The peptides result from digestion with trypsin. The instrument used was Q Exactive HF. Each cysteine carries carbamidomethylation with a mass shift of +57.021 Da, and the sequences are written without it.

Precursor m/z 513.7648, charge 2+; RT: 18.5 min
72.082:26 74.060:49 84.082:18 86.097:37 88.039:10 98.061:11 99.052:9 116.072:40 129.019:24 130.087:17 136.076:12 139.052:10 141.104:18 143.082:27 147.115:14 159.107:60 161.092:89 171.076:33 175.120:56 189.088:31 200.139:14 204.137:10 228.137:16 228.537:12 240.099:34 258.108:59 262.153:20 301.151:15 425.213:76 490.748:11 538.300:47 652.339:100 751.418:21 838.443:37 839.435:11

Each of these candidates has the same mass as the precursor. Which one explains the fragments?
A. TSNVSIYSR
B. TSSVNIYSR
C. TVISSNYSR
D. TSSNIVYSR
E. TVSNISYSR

It's B: TSSVNIYSR. Compare the matched b and y ions: 6 for A, 8 for B, 3 for C, 6 for D and 3 for E.

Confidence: firm
Ion assignments:
652.339  y5
161.092  a2
425.213  y3
258.108  b3-H2O
175.120  y1
74.060  a1
538.300  y4
838.443  y7
86.097  L/I immonium
171.076  b2-H2O
189.088  b2
72.082  V immonium
751.418  y6
262.153  y2
301.151  int SVN
136.076  Y immonium